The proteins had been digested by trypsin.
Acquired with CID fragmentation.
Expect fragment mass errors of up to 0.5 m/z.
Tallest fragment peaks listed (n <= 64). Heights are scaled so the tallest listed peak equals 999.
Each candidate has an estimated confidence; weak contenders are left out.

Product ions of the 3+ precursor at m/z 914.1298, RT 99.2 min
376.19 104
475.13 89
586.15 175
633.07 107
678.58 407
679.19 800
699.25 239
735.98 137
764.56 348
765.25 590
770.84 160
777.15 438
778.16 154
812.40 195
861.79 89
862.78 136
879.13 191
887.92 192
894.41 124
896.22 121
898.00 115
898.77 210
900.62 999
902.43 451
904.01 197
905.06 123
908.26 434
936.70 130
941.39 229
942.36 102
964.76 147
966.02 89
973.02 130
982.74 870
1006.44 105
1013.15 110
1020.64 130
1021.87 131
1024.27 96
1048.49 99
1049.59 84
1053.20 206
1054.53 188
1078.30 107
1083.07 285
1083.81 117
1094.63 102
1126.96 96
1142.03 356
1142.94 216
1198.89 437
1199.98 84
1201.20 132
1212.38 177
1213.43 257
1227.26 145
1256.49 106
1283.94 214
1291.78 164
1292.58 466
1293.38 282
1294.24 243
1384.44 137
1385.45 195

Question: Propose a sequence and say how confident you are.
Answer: [+229.1629]-DLGALIEAAEGDRFFEGSGSGGSLR
Certainty: 99%

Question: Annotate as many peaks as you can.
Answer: 633.07 is y7, 777.15 is y9, 679.19 is y13^2, 765.25 is y15^2, 900.62 is y18^2, 964.76 is y19^2, 1021.87 is y20^2, 1142.03 is y23^2, 1198.89 is y24^2, 586.15 is b4, 699.25 is b5, 812.40 is b6, 941.39 is b7, 1212.38 is b10, 770.84 is b13^2, 982.74 is b16^2, 1054.53 is b18^2, 1083.07 is b19^2, 1126.96 is b20^2, 1227.26 is b23^2, 908.26 is precursor-18^3, 778.16 is y9 13C, 942.36 is b7 13C

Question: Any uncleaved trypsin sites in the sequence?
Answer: 1 found, after R13.

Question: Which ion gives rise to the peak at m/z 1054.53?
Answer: m/z 1054.53, ion b18^2, the first 18 residues (DLGALIEAAEGDRFFEGS), charge 2+.

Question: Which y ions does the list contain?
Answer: y7, y9, y13, y15, y18, y19, y20, y23 and y24.

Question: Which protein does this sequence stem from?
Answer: TELO2-interacting protein 2 (Tti2, Q8BGV4), residues 54 to 78.